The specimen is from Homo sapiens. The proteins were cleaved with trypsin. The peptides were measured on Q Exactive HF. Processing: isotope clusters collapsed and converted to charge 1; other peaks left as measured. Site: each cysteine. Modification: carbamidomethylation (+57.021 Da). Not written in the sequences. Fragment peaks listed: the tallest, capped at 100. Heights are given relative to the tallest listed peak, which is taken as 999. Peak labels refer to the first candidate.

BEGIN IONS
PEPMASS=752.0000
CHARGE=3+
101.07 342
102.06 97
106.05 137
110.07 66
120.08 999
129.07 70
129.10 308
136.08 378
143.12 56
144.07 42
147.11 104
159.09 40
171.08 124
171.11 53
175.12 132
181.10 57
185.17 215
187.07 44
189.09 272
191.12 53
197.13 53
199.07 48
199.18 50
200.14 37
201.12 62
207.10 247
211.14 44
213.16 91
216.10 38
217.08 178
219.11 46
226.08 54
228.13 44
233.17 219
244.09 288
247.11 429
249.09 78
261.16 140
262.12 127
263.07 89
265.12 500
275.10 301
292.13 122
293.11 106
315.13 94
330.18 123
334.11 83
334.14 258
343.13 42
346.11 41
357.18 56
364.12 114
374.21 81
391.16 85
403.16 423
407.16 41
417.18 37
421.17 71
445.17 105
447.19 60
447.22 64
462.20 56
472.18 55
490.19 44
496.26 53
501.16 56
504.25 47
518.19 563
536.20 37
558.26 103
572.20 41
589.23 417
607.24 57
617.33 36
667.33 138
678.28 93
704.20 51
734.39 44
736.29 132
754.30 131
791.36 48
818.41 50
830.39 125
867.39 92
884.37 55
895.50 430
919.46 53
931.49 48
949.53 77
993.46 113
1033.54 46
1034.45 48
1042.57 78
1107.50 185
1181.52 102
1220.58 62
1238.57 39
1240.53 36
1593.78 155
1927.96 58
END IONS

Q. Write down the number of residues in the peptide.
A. Peptide length = 19 residues.

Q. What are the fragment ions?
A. 106.05 [y(1)], 207.10 [y(2)], 884.37 [y(8)], 1240.53 [y(11)], 293.11 [b(2)], 421.17 [b(3)], 536.20 [b(4)], 607.24 [b(5)], 754.30 [b(6)], 867.39 [b(7)], 189.09 [y(2)-18], 275.10 [b(2)-18], 403.16 [b(3)-18], 518.19 [b(4)-18], 589.23 [b(5)-18], 736.29 [b(6)-18], 102.06 [a(1)], 265.12 [a(2)], 315.13 [int. QDA], 334.14 [int. DAF], 346.11 [int. TM(ox)D-18], 357.18 [int. NEL], 364.12 [int. TM(ox)D], 391.16 [int. FNE], 407.16 [int. YQD], 447.22 [int. DAFL], 462.20 [int. QDAF], 504.25 [int. LFNE], 101.07 [Q immonium], 120.08 [F immonium], 136.08 [Y immonium]

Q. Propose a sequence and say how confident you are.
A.
* EYQDAFLFNELKGETM(ox)DTS (prob. 99%)

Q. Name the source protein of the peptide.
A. RuvB-like 2 (RUVBL2, Q9Y230), residues 445 to 463.

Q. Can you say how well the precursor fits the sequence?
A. The calculated m/z is 752.0001, so the error is -0.1 ppm.

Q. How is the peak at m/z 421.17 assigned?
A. m/z 421.17 is labelled b(3), which refers to the first 3 residues (EYQ), charge 1+.

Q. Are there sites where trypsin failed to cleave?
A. The chain stayed uncut after K12, which makes 1.